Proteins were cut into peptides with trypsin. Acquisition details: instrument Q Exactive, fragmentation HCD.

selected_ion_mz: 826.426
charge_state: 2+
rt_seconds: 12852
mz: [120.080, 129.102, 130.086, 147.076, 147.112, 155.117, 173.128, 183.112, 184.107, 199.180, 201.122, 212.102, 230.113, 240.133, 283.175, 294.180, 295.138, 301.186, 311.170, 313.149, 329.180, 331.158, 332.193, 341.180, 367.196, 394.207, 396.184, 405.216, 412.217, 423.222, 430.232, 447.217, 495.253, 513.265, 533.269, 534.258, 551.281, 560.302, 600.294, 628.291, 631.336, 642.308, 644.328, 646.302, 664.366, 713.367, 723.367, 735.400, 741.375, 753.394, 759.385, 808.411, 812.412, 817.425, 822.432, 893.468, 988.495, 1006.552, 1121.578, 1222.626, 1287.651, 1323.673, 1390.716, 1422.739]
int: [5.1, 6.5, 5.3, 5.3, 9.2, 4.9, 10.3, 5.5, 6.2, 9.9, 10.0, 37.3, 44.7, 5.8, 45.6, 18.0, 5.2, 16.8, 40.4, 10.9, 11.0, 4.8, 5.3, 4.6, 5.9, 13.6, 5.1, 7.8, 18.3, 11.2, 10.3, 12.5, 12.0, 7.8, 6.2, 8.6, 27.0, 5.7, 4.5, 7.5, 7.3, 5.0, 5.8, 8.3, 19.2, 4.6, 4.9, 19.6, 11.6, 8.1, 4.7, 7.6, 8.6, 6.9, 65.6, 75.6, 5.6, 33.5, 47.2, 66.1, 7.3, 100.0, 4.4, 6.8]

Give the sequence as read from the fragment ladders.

The 2+ precursor ion, m/z 826.426, has neutral mass 1650.837 Da.

y ions: C-terminus first, starting mass water plus a proton (19.018):
y1 147.112: +128.094 = K
y2 294.180: +147.068 = F
y3 423.222: +129.042 = E
y4 551.281: +128.059 = Q
y5 664.366: +113.085 = L/I
y6 735.400: +71.034 = A
y7 822.432: +87.032 = S
y8 893.468: +71.036 = A
y9 1006.552: +113.084 = L/I
y10 1121.578: +115.026 = D
y11 1222.626: +101.048 = T
y12 1323.673: +101.047 = T
y13 1422.739: +99.066 = V
The gap from the last y ion to the whole peptide (MH+) is 229.11, which corresponds to a gap (could be Q + T, in either order)

The b series is read from the N-terminus and starts from a proton (1.007):
b? 230.113: +229.106 = a gap (could be Q + T, in either order)
b? 329.180: +99.067 = V
b? 430.232: +101.052 = T
b? 646.302: +216.070 = a gap (could be D + T, or E + S, in either order)
b? 759.385: +113.083 = L/I
b? 988.495: +229.110 = a gap (could be Q + T, in either order)

What the steps support is {229.106}VTTDLASALQEFK; they leave the rest open. Each L may be isoleucine.

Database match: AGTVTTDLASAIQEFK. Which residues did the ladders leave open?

229.106 = AGT (calculated 229.106)
The peptide's calculated mass is 1650.846 Da.

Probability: 0.99
What each peak is:
| m/z | ion |
|---|---|
| 120.080 | imm F |
| 129.102 | y(1)-H2O |
| 130.086 | y(1)-NH3 |
| 147.112 | y(1) |
| 173.128 | internal-TV-CO |
| 183.112 | internal-TV-H2O |
| 201.122 | internal-TV |
| 212.102 | b(3)-H2O |
| 230.113 | b(3) |
| 294.180 | y(2) |
| 301.186 | a(4) |
| 311.170 | b(4)-H2O |
| 329.180 | b(4) |
| 405.216 | y(3)-H2O |
| 412.217 | b(5)-H2O |
| 423.222 | y(3) |
| 430.232 | b(5) |
| 513.265 | b(6)-H2O |
| 533.269 | y(4)-H2O |
| 534.258 | y(4)-NH3 |
| 551.281 | y(4) |
| 628.291 | b(7)-H2O |
| 646.302 | b(7) |
| 664.366 | y(5) |
| 735.400 | y(6) |
| 741.375 | b(8)-H2O |
| 753.394 | y(14)-H2O²⁺ |
| 759.385 | b(8) |
| 812.412 | b(9)-H2O |
| 817.425 | precursor-H2O²⁺ |
| 822.432 | y(7) |
| 893.468 | y(8) |
| 988.495 | b(11) |
| 1006.552 | y(9) |
| 1121.578 | y(10) |
| 1222.626 | y(11) |
| 1323.673 | y(12) |
| 1422.739 | y(13) |